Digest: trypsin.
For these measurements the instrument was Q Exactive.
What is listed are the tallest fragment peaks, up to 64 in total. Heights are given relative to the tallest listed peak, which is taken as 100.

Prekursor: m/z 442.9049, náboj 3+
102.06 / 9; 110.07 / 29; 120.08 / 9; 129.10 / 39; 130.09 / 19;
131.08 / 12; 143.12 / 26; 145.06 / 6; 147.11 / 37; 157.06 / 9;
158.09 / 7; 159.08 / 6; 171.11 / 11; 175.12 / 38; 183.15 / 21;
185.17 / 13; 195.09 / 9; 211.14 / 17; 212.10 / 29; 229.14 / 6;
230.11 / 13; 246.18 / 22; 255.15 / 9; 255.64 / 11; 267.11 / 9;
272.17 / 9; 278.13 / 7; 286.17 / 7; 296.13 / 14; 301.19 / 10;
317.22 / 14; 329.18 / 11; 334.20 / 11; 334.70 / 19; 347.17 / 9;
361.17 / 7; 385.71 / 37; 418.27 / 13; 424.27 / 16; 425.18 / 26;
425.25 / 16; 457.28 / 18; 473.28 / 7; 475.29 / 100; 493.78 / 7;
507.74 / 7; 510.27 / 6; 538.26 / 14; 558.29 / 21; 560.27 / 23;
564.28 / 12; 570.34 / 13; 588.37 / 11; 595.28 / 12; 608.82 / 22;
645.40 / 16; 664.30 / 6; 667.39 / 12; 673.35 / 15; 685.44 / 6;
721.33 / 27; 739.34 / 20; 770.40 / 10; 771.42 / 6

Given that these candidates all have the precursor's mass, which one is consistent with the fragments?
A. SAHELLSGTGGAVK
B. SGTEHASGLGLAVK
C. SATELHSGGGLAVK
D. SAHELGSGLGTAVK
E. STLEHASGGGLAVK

D fits best. Matched b and y ion counts: 7 for A, 4 for B, 5 for C, 13 for D and 4 for E.

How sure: 99%
Fragment assignments:
  102.06 E immonium
  110.07 H immonium
  129.10 y1-H2O
  130.09 y1-NH3
  131.08 a2
  143.12 int(LG-CO)
  145.06 int(GS)
  147.11 y1
  159.08 b2
  171.11 int(LG)
  212.10 int(GTA-H2O)
  229.14 y5-H2O++
  230.11 int(GTA)
  246.18 y2
  267.11 int(HE)
  278.13 b3-H2O
  286.17 y6-NH3++
  296.13 b3
  317.22 y3
  329.18 int(GLGT)
  361.17 b8-H2O++
  418.27 y4
  425.18 b4
  457.28 y5-H2O
  475.29 y5
  510.27 a5
  538.26 b5
  588.37 y6
  595.28 b6
  645.40 y7
  664.30 b7-H2O
  721.33 b8-H2O
  739.34 b8